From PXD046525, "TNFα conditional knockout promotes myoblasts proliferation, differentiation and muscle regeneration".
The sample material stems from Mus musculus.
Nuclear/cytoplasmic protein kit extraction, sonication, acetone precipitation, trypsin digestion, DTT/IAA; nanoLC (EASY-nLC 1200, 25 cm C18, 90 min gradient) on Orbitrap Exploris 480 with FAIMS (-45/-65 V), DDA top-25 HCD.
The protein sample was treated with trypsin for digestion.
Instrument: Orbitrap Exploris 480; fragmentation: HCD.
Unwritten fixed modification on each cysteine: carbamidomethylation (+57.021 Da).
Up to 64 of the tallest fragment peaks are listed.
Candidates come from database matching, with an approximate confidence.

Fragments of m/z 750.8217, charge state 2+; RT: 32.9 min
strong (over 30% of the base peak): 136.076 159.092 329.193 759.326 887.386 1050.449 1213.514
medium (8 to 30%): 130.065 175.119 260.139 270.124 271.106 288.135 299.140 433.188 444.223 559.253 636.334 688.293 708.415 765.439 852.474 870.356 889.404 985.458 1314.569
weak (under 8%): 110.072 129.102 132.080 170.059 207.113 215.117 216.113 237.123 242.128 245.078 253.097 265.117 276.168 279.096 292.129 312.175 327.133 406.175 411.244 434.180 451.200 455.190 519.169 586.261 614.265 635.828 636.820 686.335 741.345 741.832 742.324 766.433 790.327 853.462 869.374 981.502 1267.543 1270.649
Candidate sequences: {"WTYYQAEDDPGR": "99%"}
Chemical formula: C67H89N17O23 | Theoretical neutral mass: 1499.6317 Da | Matched intensity: 74% | Backbone bonds with an ion: 10 of 11 | Source protein: Lanosterol synthase (Lss, Q8BLN5) | Residues: 36-47 | Species: Mus musculus | Precursor neutral mass: 1499.629 Da | Order not fixed by the main ion series: P10-G11
Marked peaks: 136.076 [Imm-Y]; 159.092 [Imm-W]; 175.119 [y(1)+]; 215.117 [y(2)-NH3+]; 237.123 [int(TY-CO)]; 245.078 [int(ED)]; 260.139 [a(2)+]; 265.117 [int(TY)]; 270.124 [b(2)-H2O+]; 288.135 [b(2)+]; 292.129 [int(YQ)]; 299.140 [int(YY-CO)]; 327.133 [int(YY)]; 329.193 [y(3)+]; 433.188 [b(3)-H2O+]; 444.223 [y(4)+]; 451.200 [b(3)+]; 559.253 [y(5)+]; 614.265 [b(4)+]; 688.293 [y(6)+]; 741.832 [precursor-H2O++]; 742.324 [b(5)+]; 759.326 [y(7)+]; 869.374 [y(8)-H2O+]; 870.356 [y(8)-NH3+]; 887.386 [y(8)+]; 1050.449 [y(9)+]; 1213.514 [y(10)+]; 1314.569 [y(11)+]